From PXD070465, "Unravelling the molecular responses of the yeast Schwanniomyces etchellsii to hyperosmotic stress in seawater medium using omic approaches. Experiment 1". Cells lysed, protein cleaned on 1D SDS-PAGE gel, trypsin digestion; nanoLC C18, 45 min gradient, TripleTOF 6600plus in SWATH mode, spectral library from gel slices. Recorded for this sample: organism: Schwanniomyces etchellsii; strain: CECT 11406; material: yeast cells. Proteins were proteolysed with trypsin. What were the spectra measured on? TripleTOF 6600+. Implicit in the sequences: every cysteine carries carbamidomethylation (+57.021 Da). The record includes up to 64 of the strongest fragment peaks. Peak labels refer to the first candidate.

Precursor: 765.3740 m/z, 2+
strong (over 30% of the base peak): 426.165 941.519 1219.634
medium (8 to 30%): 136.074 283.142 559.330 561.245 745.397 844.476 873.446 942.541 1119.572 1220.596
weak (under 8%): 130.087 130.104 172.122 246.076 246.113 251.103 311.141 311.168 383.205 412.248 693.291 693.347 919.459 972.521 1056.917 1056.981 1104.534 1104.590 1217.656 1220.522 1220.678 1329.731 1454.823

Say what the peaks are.
ion	m/z
y5	559.330
y6	745.397
y7	844.476
y8	941.519
y9	1104.590
y10	1219.634
b2	311.141
b3	426.165
a2	283.142
immonium Y	136.074

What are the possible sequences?
YFDYPVWLVGDR
Match confidence: very strong, 99%

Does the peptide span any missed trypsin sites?
The peptide contains none.

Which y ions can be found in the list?
y5, y6, y7, y8, y9 and y10.

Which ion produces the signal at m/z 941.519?
For m/z 941.519, the assignment is y8: the last 8 residues (PVWLVGDR), charge 1+.

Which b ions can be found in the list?
b2 and b3.